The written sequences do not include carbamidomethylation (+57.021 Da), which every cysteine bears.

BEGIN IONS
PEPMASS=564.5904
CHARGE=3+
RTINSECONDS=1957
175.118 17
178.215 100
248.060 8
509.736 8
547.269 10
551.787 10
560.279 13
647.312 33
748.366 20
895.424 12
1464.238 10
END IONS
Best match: AGEK(+114.04)HCFTSNEAAR
Confidence: 90%
Mods: a diglycine remnant of ubiquitin on K4 | Elemental formula: C68H106N24O25S | Backbone bonds with an ion: 5 of 13 | From protein: tRNA (guanine(6)-N(2))-methyltransferase THUMP3 (THUMPD3, Q9BV44) | Organism: Homo sapiens | Measured neutral mass: 1690.749 Da
Identified fragments: y1 = 175.118, y5 = 560.279, y6 = 647.312, y7 = 748.366, y8 = 895.424

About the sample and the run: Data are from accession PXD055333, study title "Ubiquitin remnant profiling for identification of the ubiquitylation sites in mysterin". The biological source of the sample is Homo sapiens. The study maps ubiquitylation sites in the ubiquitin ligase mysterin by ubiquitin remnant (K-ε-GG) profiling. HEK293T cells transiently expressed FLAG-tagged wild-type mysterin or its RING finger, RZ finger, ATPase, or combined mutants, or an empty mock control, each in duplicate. Recorded for this sample: strain: HEK293T; material: cells; genotype: mysterin RING finger mutant (H4014N) overexpression; extract: K-ε-GG ubiquitin remnant peptide enrichment. Digested with trypsin. MS2 spectra: HCD, acquired on Orbitrap Fusion Lumos.